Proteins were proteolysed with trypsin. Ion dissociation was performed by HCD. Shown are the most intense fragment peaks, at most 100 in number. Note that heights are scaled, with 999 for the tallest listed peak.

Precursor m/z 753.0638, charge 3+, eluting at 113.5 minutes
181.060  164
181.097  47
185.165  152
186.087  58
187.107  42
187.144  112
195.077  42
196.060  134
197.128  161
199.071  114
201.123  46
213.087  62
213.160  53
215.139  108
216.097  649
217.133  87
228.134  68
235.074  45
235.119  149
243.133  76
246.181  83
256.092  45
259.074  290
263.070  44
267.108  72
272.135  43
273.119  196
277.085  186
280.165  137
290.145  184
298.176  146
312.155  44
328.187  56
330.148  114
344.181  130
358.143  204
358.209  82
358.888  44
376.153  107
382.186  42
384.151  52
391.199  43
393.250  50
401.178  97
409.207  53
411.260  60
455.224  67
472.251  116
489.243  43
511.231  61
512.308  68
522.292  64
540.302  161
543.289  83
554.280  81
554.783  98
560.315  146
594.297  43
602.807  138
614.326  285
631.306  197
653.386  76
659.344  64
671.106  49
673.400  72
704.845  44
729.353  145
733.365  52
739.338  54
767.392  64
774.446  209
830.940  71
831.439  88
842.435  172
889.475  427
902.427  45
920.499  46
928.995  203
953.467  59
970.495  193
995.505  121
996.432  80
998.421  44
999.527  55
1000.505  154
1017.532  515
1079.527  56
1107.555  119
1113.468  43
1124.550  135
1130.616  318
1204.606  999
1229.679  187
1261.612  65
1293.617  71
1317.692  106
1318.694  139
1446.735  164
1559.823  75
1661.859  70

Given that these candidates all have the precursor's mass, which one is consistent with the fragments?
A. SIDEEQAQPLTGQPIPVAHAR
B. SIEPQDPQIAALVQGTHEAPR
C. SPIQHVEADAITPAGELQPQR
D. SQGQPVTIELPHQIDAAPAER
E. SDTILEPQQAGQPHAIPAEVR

Candidate D, SQGQPVTIELPHQIDAAPAER. b and y ions matched to peaks: 1 for A, 4 for B, 2 for C, 19 for D and 0 for E.

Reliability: 90%
Fragment ions: 199.071 b2-NH3, 216.097 b2, 256.092 b3-NH3, 273.119 b3, 280.165 internal PVT-H2O, 298.176 internal PVT, 344.181 internal TIE, 384.151 b4-NH3, 401.178 b4, 411.260 internal PVTI, 455.224 y4-NH3, 472.251 y4, 540.302 internal PVTIE, 543.289 y5, 554.280 y10(2+), 554.783 y10(2+) 13C, 594.297 y11-NH3(2+), 602.807 y11(2+), 614.326 y6, 653.386 internal PVTIEL, 659.344 y12(2+), 729.353 y7, 830.940 y15(2+), 831.439 y15(2+) 13C, 842.435 y8, 928.995 y17(2+), 953.467 y9-NH3, 970.495 y9, 1107.555 y10, 1204.606 y11, 1317.692 y12, 1318.694 y12 13C, 1446.735 y13, 1559.823 y14